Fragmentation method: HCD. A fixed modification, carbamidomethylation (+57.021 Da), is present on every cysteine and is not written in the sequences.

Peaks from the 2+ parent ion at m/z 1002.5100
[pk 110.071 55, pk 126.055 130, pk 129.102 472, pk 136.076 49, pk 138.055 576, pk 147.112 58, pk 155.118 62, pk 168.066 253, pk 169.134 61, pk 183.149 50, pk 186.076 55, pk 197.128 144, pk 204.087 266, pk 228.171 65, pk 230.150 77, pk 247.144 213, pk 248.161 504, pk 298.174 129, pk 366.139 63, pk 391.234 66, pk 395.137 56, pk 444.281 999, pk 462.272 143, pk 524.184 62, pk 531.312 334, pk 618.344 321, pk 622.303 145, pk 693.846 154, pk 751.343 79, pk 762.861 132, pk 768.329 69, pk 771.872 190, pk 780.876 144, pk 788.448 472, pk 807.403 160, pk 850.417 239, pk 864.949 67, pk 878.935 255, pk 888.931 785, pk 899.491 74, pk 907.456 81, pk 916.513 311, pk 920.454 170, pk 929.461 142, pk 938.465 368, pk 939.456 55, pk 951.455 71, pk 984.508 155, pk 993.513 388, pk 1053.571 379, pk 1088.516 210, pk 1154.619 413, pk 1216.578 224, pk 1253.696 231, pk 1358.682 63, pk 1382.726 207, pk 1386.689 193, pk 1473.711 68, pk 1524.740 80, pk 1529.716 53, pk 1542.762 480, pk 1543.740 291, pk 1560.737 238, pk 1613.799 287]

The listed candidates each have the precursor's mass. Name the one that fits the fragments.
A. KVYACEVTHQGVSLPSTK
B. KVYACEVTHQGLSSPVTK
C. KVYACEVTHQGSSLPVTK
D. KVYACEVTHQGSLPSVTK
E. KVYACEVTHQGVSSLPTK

KVYACEVTHQGLSSPVTK, labeled B. Totals of matched b and y ions: 25 for A, 33 for B, 28 for C, 27 for D and 25 for E.

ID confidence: very strong, 99%
Peak annotations: {"147.112": "y1", "248.161": "y2", "444.281": "y4", "531.312": "y5", "618.344": "y6", "788.448": "y8", "916.513": "y9", "1053.571": "y10", "1154.619": "y11", "1253.696": "y12", "1382.726": "y13", "1542.762": "y14", "771.872": "y14²⁺", "1613.799": "y15", "807.403": "y15²⁺", "888.931": "y16²⁺", "938.465": "y17²⁺", "228.171": "b2", "391.234": "b3", "462.272": "b4", "622.303": "b5", "751.343": "b6", "850.417": "b7", "951.455": "b8", "1088.516": "b9", "1216.578": "b10", "1386.689": "b12", "693.846": "b12²⁺", "1473.711": "b13", "1560.737": "b14", "780.876": "b14²⁺", "878.935": "b16²⁺", "929.461": "b17²⁺", "129.102": "y1-H2O", "230.150": "y2-H2O", "899.491": "y9-NH3", "1524.740": "y14-H2O", "1543.740": "b14-NH3", "920.454": "b17-H2O²⁺", "1358.682": "a12", "993.513": "parent-H2O²⁺", "169.134": "int(PV-CO)", "197.128": "int(PV)", "298.174": "int(PVT)", "395.137": "int(YAC)", "524.184": "int(YACE)", "110.071": "H immonium", "136.076": "Y immonium"}